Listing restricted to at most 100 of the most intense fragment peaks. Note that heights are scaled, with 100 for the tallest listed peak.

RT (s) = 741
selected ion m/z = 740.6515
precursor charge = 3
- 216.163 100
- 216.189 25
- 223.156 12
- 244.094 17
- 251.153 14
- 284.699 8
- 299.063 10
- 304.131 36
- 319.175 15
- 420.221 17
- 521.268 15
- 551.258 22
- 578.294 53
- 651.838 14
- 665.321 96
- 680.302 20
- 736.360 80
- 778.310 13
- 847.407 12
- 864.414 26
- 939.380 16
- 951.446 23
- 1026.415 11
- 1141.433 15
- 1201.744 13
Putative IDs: {"HLNGEEDGSSDQSQASGTTSGR": "99%"}
Mods: none
Monoisotopic mass: 2218.9323 Da
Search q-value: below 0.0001
Source protein: MAGE family member D2 (MAGED2, Q17QL4)
Neutral mass: 2218.933 Da
Order taken from the database: H1-L2, N3-E5, D7-S9, S20-R22
Annotation: y3 (319.175) | y4 (420.221) | y5 (521.268) | y6 (578.294) | y7 (665.321) | y8 (736.360) | y9 (864.414) | y10 (951.446) | b2 (251.153) | b5 (551.258) | b6 (680.302) | b9 (939.380) | b10 (1026.415) | b11 (1141.433) | b15^2+ (778.310) | y9-NH3 (847.407) | a2 (223.156) | internal DQ (244.094)

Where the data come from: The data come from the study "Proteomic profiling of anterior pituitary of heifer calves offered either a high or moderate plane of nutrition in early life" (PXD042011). In terms of species, the sample is from Bos taurus. Sample details: material: anterior pituitary; treatment: high plane of nutrition; time: 21 weeks of age. The digesting enzyme was trypsin. MS/MS on Q Exactive HF, fragmentation by HCD.